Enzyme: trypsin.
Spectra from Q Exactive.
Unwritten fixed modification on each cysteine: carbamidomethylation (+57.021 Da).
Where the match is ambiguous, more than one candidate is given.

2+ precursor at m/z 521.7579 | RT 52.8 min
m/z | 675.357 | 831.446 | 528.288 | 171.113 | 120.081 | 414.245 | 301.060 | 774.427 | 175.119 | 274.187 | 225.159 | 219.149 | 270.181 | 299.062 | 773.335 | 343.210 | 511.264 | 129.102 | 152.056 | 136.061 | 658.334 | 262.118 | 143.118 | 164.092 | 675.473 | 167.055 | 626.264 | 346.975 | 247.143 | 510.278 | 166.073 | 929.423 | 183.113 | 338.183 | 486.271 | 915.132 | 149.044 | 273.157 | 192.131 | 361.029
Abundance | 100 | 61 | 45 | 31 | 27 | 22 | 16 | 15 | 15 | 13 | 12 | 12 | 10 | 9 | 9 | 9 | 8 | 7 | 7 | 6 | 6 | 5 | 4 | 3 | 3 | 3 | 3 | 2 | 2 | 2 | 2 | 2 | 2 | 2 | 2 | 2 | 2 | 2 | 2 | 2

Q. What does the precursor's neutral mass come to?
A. The value is 1041.501 Da, the product of (m/z − 1.00728) and 2.

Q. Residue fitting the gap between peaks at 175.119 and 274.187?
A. The gap equals 99.068 and corresponds to valine (V), which has a residue mass of 99.068.

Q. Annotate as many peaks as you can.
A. 175.119 -> y1 | 274.187 -> y2 | 626.264 -> y5 | 773.335 -> y6 | 929.423 -> y8 | 171.113 -> b2 | 270.181 -> b3 | 343.210 -> y3-H3PO4 | 414.245 -> y4-H3PO4 | 528.288 -> y5-H3PO4 | 675.357 -> y6-H3PO4 | 338.183 -> y6-H3PO4++ | 774.427 -> y7-H3PO4 | 831.446 -> y8-H3PO4 | 143.118 -> a2 | 219.149 -> int VF-CO | 247.143 -> int VF | 262.118 -> int FN | 120.081 -> F immonium

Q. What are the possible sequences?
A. IGVFNAS(+79.97)VR (confidence 99%)

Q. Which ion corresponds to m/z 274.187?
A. That peak, m/z 274.187, is y2: the last 2 residues (VR), charge 1+.

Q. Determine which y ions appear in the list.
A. y1, y2, y5, y6 and y8.

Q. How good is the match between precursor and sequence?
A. Expected m/z 521.7577; deviation +0.4 ppm.

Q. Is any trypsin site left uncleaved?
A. It has none.